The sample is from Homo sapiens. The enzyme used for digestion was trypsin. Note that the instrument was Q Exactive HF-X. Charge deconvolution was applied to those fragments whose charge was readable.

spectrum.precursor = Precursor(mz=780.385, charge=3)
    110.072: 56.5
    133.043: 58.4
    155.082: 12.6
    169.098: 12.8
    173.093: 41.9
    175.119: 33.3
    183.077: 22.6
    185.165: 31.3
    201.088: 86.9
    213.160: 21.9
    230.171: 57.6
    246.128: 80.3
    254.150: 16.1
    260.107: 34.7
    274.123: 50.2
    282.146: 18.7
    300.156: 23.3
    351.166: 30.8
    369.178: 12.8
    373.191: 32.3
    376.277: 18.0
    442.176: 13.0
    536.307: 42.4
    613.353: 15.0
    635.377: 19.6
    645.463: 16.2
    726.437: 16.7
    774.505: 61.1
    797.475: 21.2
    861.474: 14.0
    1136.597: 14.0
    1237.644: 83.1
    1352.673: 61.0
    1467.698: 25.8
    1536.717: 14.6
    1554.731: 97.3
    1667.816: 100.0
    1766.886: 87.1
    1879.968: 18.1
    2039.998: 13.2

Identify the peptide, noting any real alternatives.
- EAVC[+57.0215]IVLSDDTC[+57.0215]SDEK[+229.1629]IR | confident, 99%

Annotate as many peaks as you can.
175.119 is y1 | 645.463 is y3 | 774.505 is y4 | 1136.597 is y7 | 1237.644 is y8 | 1352.673 is y9 | 1467.698 is y10 | 1554.731 is y11 | 1667.816 is y12 | 1766.886 is y13 | 1879.968 is y14 | 2039.998 is y15 | 201.088 is b2 | 300.156 is b3 | 1536.717 is y11-H2O | 183.077 is b2-H2O | 282.146 is b3-H2O | 442.176 is b4-H2O | 173.093 is a2 | 185.165 is int. IV-CO | 213.160 is int. IV | 246.128 is int. C[+57.0215]I-CO | 260.107 is int. VC[+57.0215] | 274.123 is int. C[+57.0215]I | 373.191 is int. VC[+57.0215]I | 133.043 is Imm-C(cam) | 230.171 is whole tag